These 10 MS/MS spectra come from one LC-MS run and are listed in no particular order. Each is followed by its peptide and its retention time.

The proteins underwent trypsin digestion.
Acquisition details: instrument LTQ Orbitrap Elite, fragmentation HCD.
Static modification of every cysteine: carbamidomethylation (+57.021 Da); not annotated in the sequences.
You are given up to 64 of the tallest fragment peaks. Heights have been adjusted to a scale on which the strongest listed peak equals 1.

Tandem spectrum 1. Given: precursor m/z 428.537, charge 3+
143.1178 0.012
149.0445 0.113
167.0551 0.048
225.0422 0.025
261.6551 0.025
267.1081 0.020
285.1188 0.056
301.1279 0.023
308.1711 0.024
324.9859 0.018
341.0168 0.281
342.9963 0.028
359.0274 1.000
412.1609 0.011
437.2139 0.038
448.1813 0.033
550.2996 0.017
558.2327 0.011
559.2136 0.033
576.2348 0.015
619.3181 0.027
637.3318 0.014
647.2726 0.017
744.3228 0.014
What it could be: {"AVHELSAQYHE": "99%"}
Ions assigned:
a2	143.1178
y2-18	267.1081
y2	285.1188
b3	308.1711
b4	437.2139
y3	448.1813
b5	550.2996
y4-18	558.2327
y4-17	559.2136
y4	576.2348
b6-18	619.3181
b6	637.3318
y5	647.2726
RT: 23.0 min

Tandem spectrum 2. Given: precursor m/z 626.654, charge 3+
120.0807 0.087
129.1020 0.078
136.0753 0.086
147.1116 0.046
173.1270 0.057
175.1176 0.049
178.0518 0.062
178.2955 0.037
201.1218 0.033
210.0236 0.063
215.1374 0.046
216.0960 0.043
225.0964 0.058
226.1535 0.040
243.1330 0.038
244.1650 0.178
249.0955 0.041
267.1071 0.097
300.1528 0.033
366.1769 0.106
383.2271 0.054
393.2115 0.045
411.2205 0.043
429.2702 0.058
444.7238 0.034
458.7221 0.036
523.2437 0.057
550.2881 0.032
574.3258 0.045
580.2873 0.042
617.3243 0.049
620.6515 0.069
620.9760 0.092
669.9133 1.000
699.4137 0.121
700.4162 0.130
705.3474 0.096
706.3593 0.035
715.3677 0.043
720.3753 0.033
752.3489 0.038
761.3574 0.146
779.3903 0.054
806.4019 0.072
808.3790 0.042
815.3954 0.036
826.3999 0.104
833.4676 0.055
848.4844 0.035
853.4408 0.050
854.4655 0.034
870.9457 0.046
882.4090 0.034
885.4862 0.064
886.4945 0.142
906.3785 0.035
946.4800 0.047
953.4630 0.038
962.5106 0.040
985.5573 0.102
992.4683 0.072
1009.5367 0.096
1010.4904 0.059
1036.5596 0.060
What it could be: {"HSVNINNHELFTDLPK": "99%"}
Ions assigned:
Imm-F	120.0807
y1-18	129.1020
y1	147.1116
b2	225.0964
y2-18	226.1535
y2	244.1650
b8^2	458.7221
b9^2	523.2437
y9^2	550.2881
p-18^3	620.6515
p-17^3	620.9760
b13-18^2	752.3489
b13^2	761.3574
b7	779.3903
y7	833.4676
y15^2	870.9457
y8	962.5106
RT: 35.4 min

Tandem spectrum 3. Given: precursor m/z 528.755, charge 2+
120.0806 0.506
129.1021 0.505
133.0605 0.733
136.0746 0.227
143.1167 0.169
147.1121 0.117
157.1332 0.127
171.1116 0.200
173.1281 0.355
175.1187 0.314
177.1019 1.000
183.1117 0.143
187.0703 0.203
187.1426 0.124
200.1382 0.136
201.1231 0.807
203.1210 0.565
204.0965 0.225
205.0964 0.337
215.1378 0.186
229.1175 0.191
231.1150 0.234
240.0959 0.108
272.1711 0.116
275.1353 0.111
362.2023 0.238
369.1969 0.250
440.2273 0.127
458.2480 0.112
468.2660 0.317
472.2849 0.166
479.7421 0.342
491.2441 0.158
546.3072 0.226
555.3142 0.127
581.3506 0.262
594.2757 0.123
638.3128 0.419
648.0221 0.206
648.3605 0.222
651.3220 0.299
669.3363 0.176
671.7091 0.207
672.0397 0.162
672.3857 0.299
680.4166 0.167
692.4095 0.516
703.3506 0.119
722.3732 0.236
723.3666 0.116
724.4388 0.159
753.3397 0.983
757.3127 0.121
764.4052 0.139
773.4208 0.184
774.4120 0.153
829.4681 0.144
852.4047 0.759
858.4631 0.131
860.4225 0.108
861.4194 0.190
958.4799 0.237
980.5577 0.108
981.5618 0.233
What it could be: {"GFVDFETNK": "90%"}
Ions assigned:
Imm-F	120.0806
y1-18	129.1021
y1	147.1121
a2	177.1019
b2	205.0964
y3	362.2023
y4	491.2441
y5	638.3128
y6	753.3397
y7	852.4047
RT: 35.0 min

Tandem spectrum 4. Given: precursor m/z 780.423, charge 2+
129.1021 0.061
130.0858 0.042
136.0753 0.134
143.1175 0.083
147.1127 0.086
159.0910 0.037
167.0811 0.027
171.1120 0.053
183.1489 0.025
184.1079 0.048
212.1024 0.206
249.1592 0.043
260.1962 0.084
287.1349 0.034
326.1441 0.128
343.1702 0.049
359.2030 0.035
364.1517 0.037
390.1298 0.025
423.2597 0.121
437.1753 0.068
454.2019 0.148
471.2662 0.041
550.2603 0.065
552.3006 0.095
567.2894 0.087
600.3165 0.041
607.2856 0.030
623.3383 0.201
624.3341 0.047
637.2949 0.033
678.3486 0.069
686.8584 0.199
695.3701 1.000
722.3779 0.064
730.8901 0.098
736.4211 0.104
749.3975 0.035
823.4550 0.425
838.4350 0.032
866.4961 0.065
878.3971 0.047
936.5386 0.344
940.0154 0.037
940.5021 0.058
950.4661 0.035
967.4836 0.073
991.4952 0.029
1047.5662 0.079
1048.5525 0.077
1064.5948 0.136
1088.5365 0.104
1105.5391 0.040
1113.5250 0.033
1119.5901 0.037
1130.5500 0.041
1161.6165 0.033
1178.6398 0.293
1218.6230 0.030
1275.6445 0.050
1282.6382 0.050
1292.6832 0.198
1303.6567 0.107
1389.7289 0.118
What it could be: {"VAPNNQLSIAEYLK": "99%"}
Ions assigned:
y1-18	129.1021
y1-17	130.0858
Imm-Y	136.0753
a2	143.1175
y1	147.1127
b2	171.1120
int. PN-28	184.1079
int. PN	212.1024
y2	260.1962
int. PNN	326.1441
int. AEY	364.1517
y3	423.2597
int. PNNQ	454.2019
y4	552.3006
int. PNNQL	567.2894
b6-17	607.2856
y5	623.3383
y12-17^2	686.8584
y12^2	695.3701
y13-17^2	722.3779
y13^2	730.8901
y6	736.4211
y7	823.4550
y8	936.5386
y9-17	1047.5662
y9	1064.5948
y10-17	1161.6165
y10	1178.6398
y11-17	1275.6445
b12-18	1282.6382
y11	1292.6832
y12	1389.7289
RT: 43.7 min

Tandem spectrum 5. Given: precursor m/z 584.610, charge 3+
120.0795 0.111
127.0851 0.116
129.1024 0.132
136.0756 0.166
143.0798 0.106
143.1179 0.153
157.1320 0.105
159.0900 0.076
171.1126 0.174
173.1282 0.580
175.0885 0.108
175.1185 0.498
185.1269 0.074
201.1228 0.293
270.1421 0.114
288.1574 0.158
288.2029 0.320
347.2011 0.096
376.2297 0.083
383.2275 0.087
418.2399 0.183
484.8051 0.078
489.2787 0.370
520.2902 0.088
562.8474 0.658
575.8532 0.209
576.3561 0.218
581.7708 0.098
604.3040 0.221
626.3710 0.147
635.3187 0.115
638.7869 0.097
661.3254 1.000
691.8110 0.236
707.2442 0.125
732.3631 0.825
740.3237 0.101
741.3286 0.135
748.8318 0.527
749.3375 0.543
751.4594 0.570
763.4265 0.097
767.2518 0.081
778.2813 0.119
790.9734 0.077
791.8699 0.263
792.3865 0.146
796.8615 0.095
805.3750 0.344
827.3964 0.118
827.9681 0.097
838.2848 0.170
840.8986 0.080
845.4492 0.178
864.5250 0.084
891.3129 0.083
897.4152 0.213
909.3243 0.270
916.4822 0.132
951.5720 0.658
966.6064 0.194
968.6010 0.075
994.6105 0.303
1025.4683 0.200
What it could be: {"AALGYNHQFDDMTLR": "99%"}
Ions assigned:
Imm-F	120.0795
Imm-Y	136.0756
b2	143.0798
y1	175.1185
y2	288.2029
y4	520.2902
y9^2	581.7708
y5	635.3187
y10^2	638.7869
y12-17^2	740.3237
y12^2	748.8318
y12^2 13C	749.3375
y13-17^2	796.8615
y13^2	805.3750
y14^2	840.8986
y7	897.4152
y8	1025.4683
RT: 37.1 min

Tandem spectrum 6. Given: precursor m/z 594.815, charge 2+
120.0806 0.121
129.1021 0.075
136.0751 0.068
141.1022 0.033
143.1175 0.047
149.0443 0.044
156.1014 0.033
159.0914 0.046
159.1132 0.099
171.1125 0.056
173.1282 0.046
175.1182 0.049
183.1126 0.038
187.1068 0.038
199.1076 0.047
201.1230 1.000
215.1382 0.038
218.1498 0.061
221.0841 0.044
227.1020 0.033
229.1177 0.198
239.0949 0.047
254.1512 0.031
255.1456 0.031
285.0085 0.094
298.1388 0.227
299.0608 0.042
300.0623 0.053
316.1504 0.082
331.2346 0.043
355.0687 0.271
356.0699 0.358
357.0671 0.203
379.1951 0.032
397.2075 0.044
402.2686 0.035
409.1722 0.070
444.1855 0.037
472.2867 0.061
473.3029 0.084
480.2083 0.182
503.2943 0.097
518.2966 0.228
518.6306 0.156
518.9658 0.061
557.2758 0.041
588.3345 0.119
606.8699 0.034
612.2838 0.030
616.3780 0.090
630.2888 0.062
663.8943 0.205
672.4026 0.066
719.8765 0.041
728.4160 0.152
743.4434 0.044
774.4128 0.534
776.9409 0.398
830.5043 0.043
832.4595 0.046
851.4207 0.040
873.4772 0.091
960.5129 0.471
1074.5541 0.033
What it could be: {"DISVWDAAIAK": "99%"}
Ions assigned:
y1-18	129.1021
Imm-W	159.0914
int. SV-28	159.1132
int. SV	187.1068
a2	201.1230
y2	218.1498
b2	229.1177
b3-18	298.1388
b3	316.1504
y3	331.2346
y7-17^2	379.1951
b4-18	397.2075
y4	402.2686
int. WDAA	444.1855
y5	473.3029
y6	588.3345
y7	774.4128
y8	873.4772
y9	960.5129
RT: 44.8 min

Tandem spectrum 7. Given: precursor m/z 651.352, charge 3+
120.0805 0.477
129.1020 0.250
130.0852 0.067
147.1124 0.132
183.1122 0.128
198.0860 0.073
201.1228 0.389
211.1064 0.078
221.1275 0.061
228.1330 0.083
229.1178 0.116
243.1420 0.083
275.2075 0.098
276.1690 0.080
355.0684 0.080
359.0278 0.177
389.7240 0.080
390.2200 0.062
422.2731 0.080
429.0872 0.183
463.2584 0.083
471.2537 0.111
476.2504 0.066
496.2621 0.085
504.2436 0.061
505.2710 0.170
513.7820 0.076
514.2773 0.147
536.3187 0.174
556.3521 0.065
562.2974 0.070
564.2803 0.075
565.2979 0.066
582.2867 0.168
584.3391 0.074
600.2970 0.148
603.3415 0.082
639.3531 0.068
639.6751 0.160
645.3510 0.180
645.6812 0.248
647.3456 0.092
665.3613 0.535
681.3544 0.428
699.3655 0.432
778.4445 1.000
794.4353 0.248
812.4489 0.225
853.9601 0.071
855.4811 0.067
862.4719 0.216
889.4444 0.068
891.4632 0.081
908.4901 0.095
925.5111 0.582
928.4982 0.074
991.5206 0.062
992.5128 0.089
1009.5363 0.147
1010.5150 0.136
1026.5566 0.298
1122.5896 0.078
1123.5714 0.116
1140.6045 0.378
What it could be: {"EVNKEVINTFLENFKK": "99%"}
Ions assigned:
Imm-F	120.0805
y1-18	129.1020
y1-17	130.0852
y1	147.1124
a2	201.1228
b2-18	211.1064
int. IN	228.1330
b2	229.1178
y2	275.2075
int. FK	276.1690
y6^2	389.7240
y3	422.2731
y7^2	463.2584
b4	471.2537
int. INTF	476.2504
int. FLEN	504.2436
b9-18^2	505.2710
y8^2	513.7820
b9^2	514.2773
y4	536.3187
y9-17^2	562.2974
b5-18	582.2867
b5	600.2970
p-18^3	645.3510
p-17^3	645.6812
y5-18	647.3456
y5	665.3613
b6-18	681.3544
b6	699.3655
y6	778.4445
b7-18	794.4353
b7	812.4489
y14-17^2	853.9601
y14^2	862.4719
b8-18	908.4901
y7	925.5111
b9-18	1009.5363
b9-17	1010.5150
y8	1026.5566
y9-18	1122.5896
y9-17	1123.5714
y9	1140.6045
RT: 44.7 min

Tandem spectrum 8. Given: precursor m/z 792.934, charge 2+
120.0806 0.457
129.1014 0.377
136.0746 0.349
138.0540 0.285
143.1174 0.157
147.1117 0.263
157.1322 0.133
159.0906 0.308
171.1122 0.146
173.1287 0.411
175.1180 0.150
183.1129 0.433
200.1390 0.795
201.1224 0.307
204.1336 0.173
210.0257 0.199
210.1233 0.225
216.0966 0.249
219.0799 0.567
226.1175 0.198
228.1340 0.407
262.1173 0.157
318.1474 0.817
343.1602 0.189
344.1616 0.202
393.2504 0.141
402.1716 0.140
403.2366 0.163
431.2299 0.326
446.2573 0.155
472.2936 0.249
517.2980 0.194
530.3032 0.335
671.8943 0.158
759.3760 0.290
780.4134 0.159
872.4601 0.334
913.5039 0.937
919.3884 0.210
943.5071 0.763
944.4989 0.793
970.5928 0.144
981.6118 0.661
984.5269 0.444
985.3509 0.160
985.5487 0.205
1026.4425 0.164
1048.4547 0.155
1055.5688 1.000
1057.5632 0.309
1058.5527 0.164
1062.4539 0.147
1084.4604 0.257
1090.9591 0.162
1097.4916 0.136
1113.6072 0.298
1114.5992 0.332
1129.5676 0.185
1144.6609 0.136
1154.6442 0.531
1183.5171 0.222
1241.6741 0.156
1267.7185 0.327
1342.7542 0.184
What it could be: {"AM(ox)VLVAAPEGIAAVEK": "99%"}
Ions assigned:
y1-18	129.1014
y1	147.1117
b2	219.0799
b3	318.1474
a4	403.2366
b4	431.2299
y4	446.2573
y5	517.2980
b5	530.3032
y9	913.5039
y10	984.5269
y11	1055.5688
y12	1154.6442
y13	1267.7185
RT: 40.8 min

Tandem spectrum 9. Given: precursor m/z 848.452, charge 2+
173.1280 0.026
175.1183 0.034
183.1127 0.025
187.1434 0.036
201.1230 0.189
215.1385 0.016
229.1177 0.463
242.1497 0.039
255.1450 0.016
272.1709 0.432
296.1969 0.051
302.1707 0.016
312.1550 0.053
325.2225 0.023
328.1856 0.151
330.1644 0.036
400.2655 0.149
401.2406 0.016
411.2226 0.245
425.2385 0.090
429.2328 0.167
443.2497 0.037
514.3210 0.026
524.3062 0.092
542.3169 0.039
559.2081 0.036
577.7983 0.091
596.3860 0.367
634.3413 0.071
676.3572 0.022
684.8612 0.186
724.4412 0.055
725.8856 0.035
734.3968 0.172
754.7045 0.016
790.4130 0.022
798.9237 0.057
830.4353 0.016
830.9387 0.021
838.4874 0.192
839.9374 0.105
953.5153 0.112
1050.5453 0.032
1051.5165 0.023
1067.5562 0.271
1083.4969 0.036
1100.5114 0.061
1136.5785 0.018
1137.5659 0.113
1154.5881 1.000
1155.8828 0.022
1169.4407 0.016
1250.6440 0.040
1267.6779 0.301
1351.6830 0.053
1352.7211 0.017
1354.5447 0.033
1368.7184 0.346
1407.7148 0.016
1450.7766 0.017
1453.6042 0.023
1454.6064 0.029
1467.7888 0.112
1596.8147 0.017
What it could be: {"VEVTISNDNQPVKPR": "99%"}
Ions assigned:
y1	175.1183
int. TI-28	187.1434
a2	201.1230
int. TI	215.1385
b2	229.1177
y2-17	255.1450
y2	272.1709
int. TIS	302.1707
int. EVT-18	312.1550
int. PVK	325.2225
b3	328.1856
int. EVT	330.1644
y3	400.2655
a4	401.2406
b4-18	411.2226
b4	429.2328
int. EVTI	443.2497
a5	514.3210
b5-18	524.3062
b5	542.3169
y10^2	577.7983
y5	596.3860
y11^2	634.3413
y12^2	684.8612
y6	724.4412
y13-17^2	725.8856
y13^2	734.3968
y14^2	798.9237
y7	838.4874
p-17^2	839.9374
y8	953.5153
y9	1067.5562
b10-17	1083.4969
b10	1100.5114
y10-18	1136.5785
y10-17	1137.5659
y10	1154.5881
y11-17	1250.6440
y11	1267.6779
y12-17	1351.6830
y12	1368.7184
b13-17	1407.7148
y13	1467.7888
RT: 27.0 min

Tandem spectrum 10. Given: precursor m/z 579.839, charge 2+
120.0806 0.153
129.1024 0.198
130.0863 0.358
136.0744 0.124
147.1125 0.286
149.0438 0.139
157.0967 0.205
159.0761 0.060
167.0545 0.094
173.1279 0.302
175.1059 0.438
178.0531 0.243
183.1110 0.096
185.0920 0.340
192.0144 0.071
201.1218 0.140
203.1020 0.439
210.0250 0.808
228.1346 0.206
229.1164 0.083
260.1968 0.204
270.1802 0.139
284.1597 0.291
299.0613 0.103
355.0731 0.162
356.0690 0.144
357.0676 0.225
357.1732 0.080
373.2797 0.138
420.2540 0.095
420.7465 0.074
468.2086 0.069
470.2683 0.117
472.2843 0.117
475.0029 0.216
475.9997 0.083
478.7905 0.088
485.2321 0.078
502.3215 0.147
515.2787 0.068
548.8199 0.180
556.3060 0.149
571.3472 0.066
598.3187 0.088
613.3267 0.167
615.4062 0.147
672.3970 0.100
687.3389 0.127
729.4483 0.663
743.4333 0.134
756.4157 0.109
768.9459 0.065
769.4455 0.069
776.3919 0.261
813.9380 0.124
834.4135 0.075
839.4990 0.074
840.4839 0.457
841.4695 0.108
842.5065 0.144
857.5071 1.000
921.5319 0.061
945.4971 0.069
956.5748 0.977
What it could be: {"TTVQNLEIIK": "99%"}
Ions assigned:
y1-18	129.1024
y1-17	130.0863
y1	147.1125
int. TV-28	173.1279
a2	175.1059
int. TV-18	183.1110
b2-18	185.0920
int. TV	201.1218
b2	203.1020
int. VQ	228.1346
y2	260.1968
b3-18	284.1597
int. NLE	357.1732
y3	373.2797
y7-18^2	420.2540
y7-17^2	420.7465
y8^2	478.7905
int. QNLE	485.2321
y4	502.3215
y5	615.4062
y6	729.4483
y7-18	839.4990
y7-17	840.4839
y7	857.5071
y8	956.5748
RT: 36.3 min